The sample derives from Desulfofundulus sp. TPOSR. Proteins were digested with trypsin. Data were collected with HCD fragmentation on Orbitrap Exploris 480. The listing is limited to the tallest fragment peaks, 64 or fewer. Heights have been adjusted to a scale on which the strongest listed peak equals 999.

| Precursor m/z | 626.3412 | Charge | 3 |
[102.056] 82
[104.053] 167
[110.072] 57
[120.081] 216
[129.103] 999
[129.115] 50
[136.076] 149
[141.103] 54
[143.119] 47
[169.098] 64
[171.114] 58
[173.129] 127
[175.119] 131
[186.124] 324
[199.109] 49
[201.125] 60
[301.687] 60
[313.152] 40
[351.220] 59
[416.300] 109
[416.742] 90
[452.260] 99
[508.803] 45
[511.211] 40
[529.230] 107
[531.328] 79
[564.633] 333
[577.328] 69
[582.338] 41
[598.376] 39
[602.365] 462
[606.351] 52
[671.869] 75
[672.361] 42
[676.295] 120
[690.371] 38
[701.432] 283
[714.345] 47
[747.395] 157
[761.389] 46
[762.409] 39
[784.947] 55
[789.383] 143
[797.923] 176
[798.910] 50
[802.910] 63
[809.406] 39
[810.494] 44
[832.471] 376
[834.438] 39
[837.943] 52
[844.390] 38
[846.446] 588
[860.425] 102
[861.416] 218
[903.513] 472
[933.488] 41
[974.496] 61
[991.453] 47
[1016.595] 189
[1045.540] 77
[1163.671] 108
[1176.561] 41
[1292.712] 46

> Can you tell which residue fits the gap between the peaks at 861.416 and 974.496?
A difference of 113.080 is observed; it matches leucine or isoleucine (L/I), residue mass 113.084.

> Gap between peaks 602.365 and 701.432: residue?
The two peaks differ by 99.067; this matches valine (V), residue mass 99.068.

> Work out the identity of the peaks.
imm E: 102.056
imm M: 104.053
imm F: 120.081
imm R: 129.115
int. VA-28: 143.119
b2-17: 169.098
int. VA: 171.114
y1: 175.119
b2: 186.124
int. PT: 199.109
y5^2: 301.687
int. PTN: 313.152
y6^2: 351.220
y3: 416.300
y7^2: 416.742
y8^2: 452.260
y9^2: 508.803
int. PTNSE: 529.230
y4: 531.328
y15^3: 564.633
y10^2: 582.338
y5: 602.365
int. PTNSEF: 676.295
y12^2: 690.371
y6: 701.432
b7: 714.345
y13^2: 747.395
y14^2: 797.923
y7: 832.471
y15-17^2: 837.943
b8-17: 844.390
y15^2: 846.446
b8: 861.416
y8: 903.513
b9: 974.496
y9: 1016.595
b10: 1045.540
y10: 1163.671
y11: 1292.712

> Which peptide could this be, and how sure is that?
  GKPTNSEFIAMVADKLR	99%